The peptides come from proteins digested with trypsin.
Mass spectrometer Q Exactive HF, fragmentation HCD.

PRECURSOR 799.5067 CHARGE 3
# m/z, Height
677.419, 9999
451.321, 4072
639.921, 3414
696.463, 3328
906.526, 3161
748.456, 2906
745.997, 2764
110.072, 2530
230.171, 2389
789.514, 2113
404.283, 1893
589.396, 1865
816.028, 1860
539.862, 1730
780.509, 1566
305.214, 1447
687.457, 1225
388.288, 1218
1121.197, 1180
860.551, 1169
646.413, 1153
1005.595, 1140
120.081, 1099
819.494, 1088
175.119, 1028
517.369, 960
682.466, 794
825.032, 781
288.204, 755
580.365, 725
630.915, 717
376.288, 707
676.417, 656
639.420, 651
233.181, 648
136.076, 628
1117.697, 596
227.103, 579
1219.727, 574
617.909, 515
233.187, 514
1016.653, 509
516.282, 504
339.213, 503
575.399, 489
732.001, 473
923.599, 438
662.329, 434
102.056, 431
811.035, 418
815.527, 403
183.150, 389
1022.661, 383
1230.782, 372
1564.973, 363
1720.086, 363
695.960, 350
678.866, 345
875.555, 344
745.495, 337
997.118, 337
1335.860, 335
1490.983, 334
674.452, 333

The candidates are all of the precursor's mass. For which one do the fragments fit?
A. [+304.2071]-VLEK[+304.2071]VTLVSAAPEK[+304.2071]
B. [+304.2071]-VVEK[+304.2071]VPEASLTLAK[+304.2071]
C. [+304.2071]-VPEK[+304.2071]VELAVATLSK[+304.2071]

A

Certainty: almost certain
Labelled peaks: imm. E 102.056 | int(PE) 227.103 | whole tag 305.214 | y3++ 339.213 | a1 376.288 | b1 404.283 | y1 451.321 | b2 517.369 | b4++ 539.862 | y2 580.365 | b5++ 589.396 | b6-H2O++ 630.915 | b6++ 639.921 | b3 646.413 | y3 677.419 | b7-H2O++ 687.457 | b7++ 696.463 | b8++ 745.997 | y4 748.456 | b9-H2O++ 780.509 | b9++ 789.514 | b10-H2O++ 816.028 | y5 819.494 | b10++ 825.032 | b11++ 860.551 | y6 906.526 | y13++ 997.118 | y7 1005.595 | y9 1219.727 | b8 1490.983 | b11 1720.086